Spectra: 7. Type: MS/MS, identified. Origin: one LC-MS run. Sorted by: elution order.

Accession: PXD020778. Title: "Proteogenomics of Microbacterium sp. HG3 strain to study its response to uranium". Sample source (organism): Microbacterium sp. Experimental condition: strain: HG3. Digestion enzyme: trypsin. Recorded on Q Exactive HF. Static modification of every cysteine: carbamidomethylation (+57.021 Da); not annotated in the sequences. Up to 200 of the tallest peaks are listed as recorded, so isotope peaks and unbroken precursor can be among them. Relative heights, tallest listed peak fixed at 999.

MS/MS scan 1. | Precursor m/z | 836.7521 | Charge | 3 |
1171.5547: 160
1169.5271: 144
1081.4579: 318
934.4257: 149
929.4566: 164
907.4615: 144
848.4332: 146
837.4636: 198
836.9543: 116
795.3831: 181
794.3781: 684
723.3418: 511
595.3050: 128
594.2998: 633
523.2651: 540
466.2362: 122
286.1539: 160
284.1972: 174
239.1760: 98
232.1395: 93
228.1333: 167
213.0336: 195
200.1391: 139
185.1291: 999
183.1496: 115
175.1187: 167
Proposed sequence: IAVPNKGSLSETAADM[+15.9949]LAEAGYAGR
Probability correct: 90%
Chemical formula: C106H174N30O38S | Precursor mass error: +0.7 ppm | Matched intensity: 73% | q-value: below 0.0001 | Precursor neutral mass: 2507.234 Da
Peak assignments:
  175.12 y(1)
  185.13 b(2)
  232.14 y(2)
  284.20 b(3)
  286.15 y(3)-NH3
  466.24 y(4)
  523.27 y(5)
  594.30 y(6)
  595.31 y(6) M+1
  723.34 y(7)
  794.38 y(8)
  795.38 y(8) M+1
  907.46 y(9)
  934.43 y(19)-H2O(2+)
  1169.53 y(11)

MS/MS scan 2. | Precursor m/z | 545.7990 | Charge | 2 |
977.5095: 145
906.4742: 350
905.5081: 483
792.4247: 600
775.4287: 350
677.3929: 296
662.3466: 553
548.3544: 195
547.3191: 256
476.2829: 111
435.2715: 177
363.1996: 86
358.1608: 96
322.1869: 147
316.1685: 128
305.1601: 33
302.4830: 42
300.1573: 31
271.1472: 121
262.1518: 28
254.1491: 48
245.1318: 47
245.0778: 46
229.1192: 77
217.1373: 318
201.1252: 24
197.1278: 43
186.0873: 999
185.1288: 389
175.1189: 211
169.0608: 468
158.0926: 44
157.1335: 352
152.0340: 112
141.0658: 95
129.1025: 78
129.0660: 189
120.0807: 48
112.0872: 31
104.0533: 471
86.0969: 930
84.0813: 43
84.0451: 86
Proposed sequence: LAMIDALTSR
Probability correct: 99%
Chemical formula: C46H83N13O15S | Precursor mass error: -1.6 ppm | Matched intensity: 50% | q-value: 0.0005 | Precursor neutral mass: 1089.583 Da
Peak assignments:
  86.10 imm L/I
  104.05 imm M
  112.09 imm R-NH3
  157.13 a(2)
  158.09 y(1)-NH3
  175.12 y(1)
  185.13 b(2)
  201.13 internal-ID-CO
  217.14 internal-MI-CO
  229.12 internal-ID
  245.13 internal-MI
  262.15 y(2)
  300.16 internal-IDA
  316.17 b(3)
  363.20 y(3)
  476.28 y(4)
  662.35 y(6)
  775.43 y(7)
  906.47 y(8)
  977.51 y(9)
Apparently also in the isolation window: GQIDEIIFR (2+), giving b(2) 186.09, y(2) 322.19, y(3) 435.27, y(4) 548.35, y(6) 792.42, y(7) 905.51

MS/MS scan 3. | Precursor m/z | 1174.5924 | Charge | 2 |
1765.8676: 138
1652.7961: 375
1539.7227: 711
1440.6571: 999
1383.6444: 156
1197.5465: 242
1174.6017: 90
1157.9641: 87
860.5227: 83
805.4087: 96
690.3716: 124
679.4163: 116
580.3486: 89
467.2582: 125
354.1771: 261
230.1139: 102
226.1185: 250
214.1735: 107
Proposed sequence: TQPQGALLVGSVNYDDAETTIR
Probability correct: 90%
Chemical formula: C100H162N28O37 | Precursor mass error: +2.0 ppm | Matched intensity: 86% | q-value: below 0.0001 | Precursor neutral mass: 2347.170 Da
Peak assignments:
  226.12 internal-QP
  230.11 b(2)
  354.18 internal-QPQ
  467.26 internal-PQGAL
  690.37 y(6)
  805.41 y(7)
  1197.55 y(10)
  1383.64 y(12)
  1440.66 y(13)
  1539.72 y(14)
  1652.80 y(15)
  1765.87 y(16)

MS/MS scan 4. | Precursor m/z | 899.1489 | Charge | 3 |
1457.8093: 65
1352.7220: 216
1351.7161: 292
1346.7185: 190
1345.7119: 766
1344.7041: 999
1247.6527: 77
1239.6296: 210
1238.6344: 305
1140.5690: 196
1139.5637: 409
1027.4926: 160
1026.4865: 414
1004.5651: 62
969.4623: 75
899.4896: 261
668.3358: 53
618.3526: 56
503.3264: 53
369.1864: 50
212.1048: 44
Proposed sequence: RPDDLASVDGLVIPGGESSVIDKLSR
Probability correct: 90%
Chemical formula: C115H195N33O41 | Precursor mass error: +2.2 ppm | Matched intensity: 94% | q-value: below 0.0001 | Precursor neutral mass: 2694.425 Da
Peak assignments:
  369.19 b(3)
  503.33 y(4)
  618.35 y(5)
  668.34 b(6)
  969.46 b(9)
  1004.57 y(9)
  1026.49 b(10)
  1027.49 b(10) M+1
  1139.56 b(11)
  1140.57 b(11) M+1
  1238.63 b(12)
  1239.63 b(12) M+1
  1247.65 y(12)
  1344.70 y(13)
  1345.71 y(13) M+1
  1346.72 y(13) M+2
  1351.72 b(13)
  1352.72 b(13) M+1
  1457.81 y(14)

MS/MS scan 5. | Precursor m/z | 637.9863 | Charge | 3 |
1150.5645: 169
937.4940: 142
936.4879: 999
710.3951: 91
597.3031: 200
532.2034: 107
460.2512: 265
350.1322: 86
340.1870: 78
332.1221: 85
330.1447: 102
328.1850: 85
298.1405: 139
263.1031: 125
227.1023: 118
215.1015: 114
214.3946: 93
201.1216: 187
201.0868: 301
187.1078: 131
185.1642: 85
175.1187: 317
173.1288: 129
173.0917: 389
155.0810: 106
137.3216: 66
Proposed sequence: EAFDSLVDVPEIHGLDR
Probability correct: 90%
Chemical formula: C84H130N22O29 | Precursor mass error: -0.2 ppm | Matched intensity: 82% | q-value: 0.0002 | Precursor neutral mass: 1910.937 Da
Peak assignments:
  173.09 a(2)
  173.13 internal-SL-CO
  175.12 y(1)
  187.11 internal-VD-CO
  201.09 b(2)
  201.12 internal-SL
  215.10 internal-VD
  227.10 internal-PE
  263.10 internal-FD
  328.19 internal-LVD
  330.14 b(3)-H2O
  332.12 internal-FDS-H2O
  340.19 internal-PEI
  350.13 internal-FDS
  460.25 y(4)
  532.20 b(5)-H2O
  710.40 y(6)
  936.49 y(8)
  937.49 y(8) M+1

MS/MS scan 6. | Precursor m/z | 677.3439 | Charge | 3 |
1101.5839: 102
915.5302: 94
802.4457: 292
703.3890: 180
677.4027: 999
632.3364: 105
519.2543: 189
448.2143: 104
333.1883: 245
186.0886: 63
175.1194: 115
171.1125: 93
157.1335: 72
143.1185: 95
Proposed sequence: IGSANMAFHDAIVALADSAR
Probability correct: 90%
Chemical formula: C87H140N26O28S | Precursor mass error: +2.3 ppm | Matched intensity: 54% | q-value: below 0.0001 | Precursor neutral mass: 2029.010 Da
Peak assignments:
  143.12 a(2)
  171.11 b(2)
  175.12 y(1)
  186.09 internal-AN
  333.19 y(3)
  448.21 y(4)
  519.25 y(5)
  632.34 y(6)
  802.45 y(8)
  915.53 y(9)
  1101.58 y(11)

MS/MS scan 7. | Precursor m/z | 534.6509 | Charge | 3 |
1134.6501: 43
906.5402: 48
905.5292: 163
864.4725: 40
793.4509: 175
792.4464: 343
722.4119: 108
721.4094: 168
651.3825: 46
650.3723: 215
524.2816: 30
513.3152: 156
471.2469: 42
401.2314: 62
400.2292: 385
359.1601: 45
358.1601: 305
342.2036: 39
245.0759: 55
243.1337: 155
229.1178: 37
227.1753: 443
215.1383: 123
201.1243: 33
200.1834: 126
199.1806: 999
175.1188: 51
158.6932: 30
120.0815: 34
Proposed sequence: LLLEDLLAAHLPGAR
Probability correct: 99%
Chemical formula: C73H124N20O20 | Precursor mass error: +0.5 ppm | Matched intensity: 95% | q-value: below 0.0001 | Precursor neutral mass: 1600.931 Da
Peak assignments:
  175.12 y(1)
  199.18 a(2)
  200.18 a(2) M+1
  201.12 internal-DL-CO
  215.14 internal-LE-CO
  227.18 b(2)
  229.12 internal-DL
  243.13 internal-LE
  245.08 internal-ED
  342.20 internal-DLL
  358.16 internal-LED
  359.16 internal-LED M+1
  400.23 y(4)
  401.23 y(4) M+1
  471.25 internal-LLED
  513.32 y(5)
  650.37 y(6)
  721.41 y(7)
  722.41 y(7) M+1
  792.45 y(8)
  793.45 y(8) M+1
  905.53 y(9)
  906.54 y(9) M+1